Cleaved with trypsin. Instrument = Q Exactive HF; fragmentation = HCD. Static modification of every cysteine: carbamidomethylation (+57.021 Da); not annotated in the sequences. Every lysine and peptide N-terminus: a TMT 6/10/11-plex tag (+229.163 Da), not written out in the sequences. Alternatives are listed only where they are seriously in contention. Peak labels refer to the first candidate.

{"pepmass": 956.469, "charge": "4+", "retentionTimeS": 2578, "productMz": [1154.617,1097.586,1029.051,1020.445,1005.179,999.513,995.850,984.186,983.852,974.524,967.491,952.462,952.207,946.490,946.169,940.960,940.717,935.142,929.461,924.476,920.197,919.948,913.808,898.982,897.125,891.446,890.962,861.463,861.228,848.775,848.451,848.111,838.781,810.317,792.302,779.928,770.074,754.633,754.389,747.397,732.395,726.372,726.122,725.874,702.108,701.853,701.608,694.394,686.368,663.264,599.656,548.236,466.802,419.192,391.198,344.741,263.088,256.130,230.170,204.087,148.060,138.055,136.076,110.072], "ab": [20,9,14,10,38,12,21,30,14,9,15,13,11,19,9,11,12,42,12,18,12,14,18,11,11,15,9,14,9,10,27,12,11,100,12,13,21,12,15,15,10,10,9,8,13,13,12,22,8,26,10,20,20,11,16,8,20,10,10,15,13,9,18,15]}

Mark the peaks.
y7 810.317
b20+++ 935.142
b22+++ 1005.179
b11++ 848.451
internal PTGYED 663.264
b8++ 694.394
b16+++ 770.074
internal PTGYE 548.236
y2 263.088
b4++ 466.802
b16++ 1154.617
immonium Y 136.076
immonium H 110.072
b21+++ 967.491
b14++ 1029.051
y1 148.060
parent-NH3++++ isotope 952.462
b10++ 779.928
y7-H2O 792.302
b18+++ 848.111
parent-NH3++++ 952.207
b12++ 898.982
b19+++ 897.125
internal PTGY 419.192
b12+++ 599.656
y9 1020.445
whole tag 230.170
internal PTG 256.130
b15++ 1097.586
b14+++ 686.368
b2++ 344.741

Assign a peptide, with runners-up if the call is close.
* TKPFPWGDGNHTLFHNPHM(+15.99)NPLPTGYEDE [99%]

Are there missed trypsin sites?
Zero.